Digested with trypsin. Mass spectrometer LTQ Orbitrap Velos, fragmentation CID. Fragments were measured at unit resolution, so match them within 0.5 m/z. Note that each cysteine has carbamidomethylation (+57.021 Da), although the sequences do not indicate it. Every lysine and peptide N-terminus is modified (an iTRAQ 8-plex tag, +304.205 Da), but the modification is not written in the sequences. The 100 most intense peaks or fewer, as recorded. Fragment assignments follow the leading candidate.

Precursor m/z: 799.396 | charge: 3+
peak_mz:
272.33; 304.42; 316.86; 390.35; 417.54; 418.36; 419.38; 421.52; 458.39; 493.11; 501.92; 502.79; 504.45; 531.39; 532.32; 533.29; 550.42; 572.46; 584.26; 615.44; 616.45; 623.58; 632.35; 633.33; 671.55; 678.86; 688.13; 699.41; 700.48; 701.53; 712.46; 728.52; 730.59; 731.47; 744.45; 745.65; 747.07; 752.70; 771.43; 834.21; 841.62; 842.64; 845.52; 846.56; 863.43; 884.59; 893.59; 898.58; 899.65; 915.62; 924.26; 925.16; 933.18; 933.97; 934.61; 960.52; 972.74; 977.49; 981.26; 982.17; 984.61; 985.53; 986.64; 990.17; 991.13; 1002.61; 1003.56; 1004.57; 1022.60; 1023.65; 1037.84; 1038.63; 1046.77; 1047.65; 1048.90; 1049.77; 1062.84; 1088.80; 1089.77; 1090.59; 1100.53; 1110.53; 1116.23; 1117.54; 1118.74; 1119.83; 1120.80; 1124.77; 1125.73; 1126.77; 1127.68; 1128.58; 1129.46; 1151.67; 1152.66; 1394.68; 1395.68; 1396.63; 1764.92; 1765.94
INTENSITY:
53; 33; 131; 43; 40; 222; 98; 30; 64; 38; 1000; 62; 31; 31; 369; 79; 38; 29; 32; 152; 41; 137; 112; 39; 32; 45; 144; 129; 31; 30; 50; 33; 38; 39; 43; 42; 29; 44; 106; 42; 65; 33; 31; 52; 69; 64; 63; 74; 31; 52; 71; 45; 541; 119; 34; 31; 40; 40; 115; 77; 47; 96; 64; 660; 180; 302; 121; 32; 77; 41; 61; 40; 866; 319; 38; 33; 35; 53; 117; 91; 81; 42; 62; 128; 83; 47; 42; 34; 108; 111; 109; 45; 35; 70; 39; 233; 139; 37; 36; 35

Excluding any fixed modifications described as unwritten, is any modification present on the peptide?
No, nothing to report.

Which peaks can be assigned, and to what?
- y5^2, 316.86
- a1, 390.35
- b1, 418.36
- y9^2, 501.92
- b2, 532.32
- b2 13C, 533.29
- y5-NH3, 615.44
- y5-NH3 13C, 616.45
- y11^2, 623.58
- y5, 632.35
- y5 13C, 633.33
- y12^2, 688.13
- b4-H2O, 712.46
- b4, 730.59
- y15^2, 884.59
- b5, 893.59
- y8, 915.62
- y16^2, 933.18
- y9-NH3, 985.53
- y9-NH3 13C, 986.64
- y17^2, 990.17
- y9, 1002.61
- y9 13C, 1003.56
- b6, 1022.60
- b6 13C, 1023.65
- y10-NH3, 1100.53
- y10, 1117.54
- b7, 1151.67
- b7 13C, 1152.66
- b9, 1394.68
- b9 13C, 1395.68
- b13, 1764.92
- b13 13C, 1765.94

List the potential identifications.
LNPTYEEQDSGPEGRFPR, probability 0.99

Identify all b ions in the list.
b1, b2, b4, b5, b6, b7, b9 and b13.

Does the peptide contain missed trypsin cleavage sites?
The enzyme failed to cut after R15, giving a count of 1.